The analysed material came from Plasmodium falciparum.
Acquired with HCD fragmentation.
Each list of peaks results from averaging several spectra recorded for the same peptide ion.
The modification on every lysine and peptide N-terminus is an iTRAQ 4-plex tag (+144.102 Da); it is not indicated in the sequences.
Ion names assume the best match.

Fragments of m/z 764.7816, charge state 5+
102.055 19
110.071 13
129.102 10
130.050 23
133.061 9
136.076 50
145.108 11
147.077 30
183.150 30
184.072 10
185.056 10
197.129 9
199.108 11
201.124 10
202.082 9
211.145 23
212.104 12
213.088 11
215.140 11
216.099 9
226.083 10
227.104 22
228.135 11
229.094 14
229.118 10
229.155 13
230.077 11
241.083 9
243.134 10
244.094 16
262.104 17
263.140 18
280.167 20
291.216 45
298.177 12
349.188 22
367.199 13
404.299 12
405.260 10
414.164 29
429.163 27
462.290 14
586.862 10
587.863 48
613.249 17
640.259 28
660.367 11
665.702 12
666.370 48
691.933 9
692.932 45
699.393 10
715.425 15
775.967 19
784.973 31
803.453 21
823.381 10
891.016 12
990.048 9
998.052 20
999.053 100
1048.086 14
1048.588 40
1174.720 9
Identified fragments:
m/z 102.055: imm E
m/z 130.050: y1-NH3+
m/z 145.108: cleaved tag
m/z 147.077: y1+
m/z 183.150: internal PL-CO
m/z 197.129: internal VP
m/z 199.108: internal PE-CO
m/z 201.124: internal LS
m/z 211.145: internal PL
m/z 212.104: internal NP
m/z 213.088: internal PD
m/z 215.140: internal EI-CO
m/z 227.104: internal PE
m/z 229.118: internal VE
m/z 243.134: internal EI
m/z 244.094: y2-H2O+
m/z 262.104: y2+
m/z 280.167: internal LPS-H2O
m/z 298.177: internal LPS
m/z 429.163: internal PDTD
m/z 462.290: b9+++
m/z 587.863: b7++
m/z 613.249: internal PSPDTD
m/z 666.370: b15+++
m/z 692.932: b9++
m/z 699.393: b16+++
m/z 775.967: b11-H2O++
m/z 784.973: b11++
m/z 803.453: b5+
m/z 891.016: b13++
m/z 990.048: b15-H2O++
m/z 999.053: b15++
m/z 1048.588: b16++
m/z 1174.720: b7+
First choice: KSPSDVKPLPSPDTDVPLSSVEIENPETS[+79.9663]DQ [outside chance, 30%]; or KSPSDVKPLPSPDTDVPLSSVEIENPET[+79.9663]SDQ [outside chance, 20%]; or KSPSDVKPLPSPDTDVPLSS[+79.9663]VEIENPETSDQ [outside chance, 15%]; or KSPSDVKPLPSPDTDVPLS[+79.9663]SVEIENPETSDQ [outside chance, 15%]
The fragments leave the site open.